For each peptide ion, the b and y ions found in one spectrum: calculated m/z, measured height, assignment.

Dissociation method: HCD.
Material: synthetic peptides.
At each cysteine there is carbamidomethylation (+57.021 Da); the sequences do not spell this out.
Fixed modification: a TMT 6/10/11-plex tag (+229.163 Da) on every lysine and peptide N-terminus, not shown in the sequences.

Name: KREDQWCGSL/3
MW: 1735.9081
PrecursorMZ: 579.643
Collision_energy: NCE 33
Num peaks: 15
132.102 511 y1
219.134 452 y2
276.155 71 y3
294.218 24 b1^2
372.268 36 b2^2
436.186 119 y4
436.790 36 b3^2
494.303 999 b4^2
558.332 369 b5^2
622.265 12 y5
651.372 321 b6^2
731.387 309 b7^2
750.324 36 y6
759.898 749 b8^2
803.414 500 b9^2

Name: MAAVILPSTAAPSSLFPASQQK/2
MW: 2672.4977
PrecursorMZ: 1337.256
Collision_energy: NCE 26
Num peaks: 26
361.211 30 b1
376.276 50 y1
432.248 40 b2
503.285 80 b3
504.334 30 y2
602.353 250 b4
632.393 20 y3
715.437 430 b5
719.425 30 y4
828.521 999 b6
887.515 190 y6
923.499 60 y16^2
980.041 30 y17^2
1012.606 20 b8
1034.583 60 y7
1113.654 30 b9
1147.667 10 y8
1184.691 60 b10
1234.699 10 y9
1255.728 160 b11
1418.784 170 y11
1489.821 50 y12
1560.858 20 y13
1786.997 10 b16
1845.991 110 y16
1959.075 20 y17

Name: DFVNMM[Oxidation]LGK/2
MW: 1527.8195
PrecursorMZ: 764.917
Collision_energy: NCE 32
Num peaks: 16
345.197 999 b1
376.276 320 y1
433.297 811 y2
492.266 811 b2
546.381 584 y3
591.334 886 b3
693.417 207 y4
705.377 735 b4
824.457 189 y5
836.417 584 b5
938.500 377 y6
983.453 207 b6
1037.568 132 y7
1096.537 132 b7
1153.558 94 b8
1184.637 189 y8

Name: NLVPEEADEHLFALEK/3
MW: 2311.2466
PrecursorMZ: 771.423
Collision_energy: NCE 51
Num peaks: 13
344.213 929 b1
345.223 100 y4^2
376.276 190 y1
457.297 999 b2
505.318 90 y2
556.366 649 b3
618.402 50 y3
689.440 50 y4
782.461 70 b5
836.508 30 y5
911.504 30 b6
1097.568 30 b8
1226.610 10 b9

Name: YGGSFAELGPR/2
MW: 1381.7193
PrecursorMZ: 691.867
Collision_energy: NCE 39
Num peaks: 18
175.119 869 y1
272.172 170 y2
329.193 190 y3
393.234 410 b1
442.277 999 y4
450.255 160 b2
507.276 80 b3
571.320 100 y5
594.308 220 b4
642.357 70 y6
741.377 490 b5
812.414 599 b6
933.479 160 y9
941.457 759 b7
990.500 480 y10
1054.541 280 b8
1111.562 120 b9
1208.615 170 b10

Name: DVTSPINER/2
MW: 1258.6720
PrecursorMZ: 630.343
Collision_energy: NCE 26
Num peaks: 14
175.119 999 y1
304.162 60 y2
345.197 639 b1
418.204 60 y3
444.266 430 b2
545.313 310 b3
628.341 200 y5
632.345 679 b4
715.373 230 y6
816.421 519 y7
842.482 659 b6
915.489 599 y8
956.525 320 b7
1085.568 869 b8

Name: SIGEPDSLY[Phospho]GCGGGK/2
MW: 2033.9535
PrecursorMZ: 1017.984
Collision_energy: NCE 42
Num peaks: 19
317.202 999 b1
376.276 250 y1
430.286 360 b2
433.297 190 y2
487.308 480 b3
490.319 200 y3
547.340 330 y4
616.350 679 b4
707.371 150 y5
713.403 30 b5
764.392 390 y6
828.430 300 b6
915.462 110 b7
1007.422 80 y7
1028.546 40 b8
1120.506 30 y8
1207.538 90 y9
1271.576 10 b9
1419.618 40 y11

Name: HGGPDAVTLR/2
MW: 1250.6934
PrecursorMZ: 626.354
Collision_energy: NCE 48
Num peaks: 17
175.119 819 y1
288.203 130 y2
347.180 999 b5^2
367.229 340 b1
382.698 190 b6^2
389.251 90 y3
424.251 120 b2
481.272 360 b3
488.319 50 y4
559.356 629 y5
674.383 10 y6
693.352 470 b5
764.389 180 b6
771.436 20 y7
828.457 40 y8
863.457 30 b7
885.479 120 y9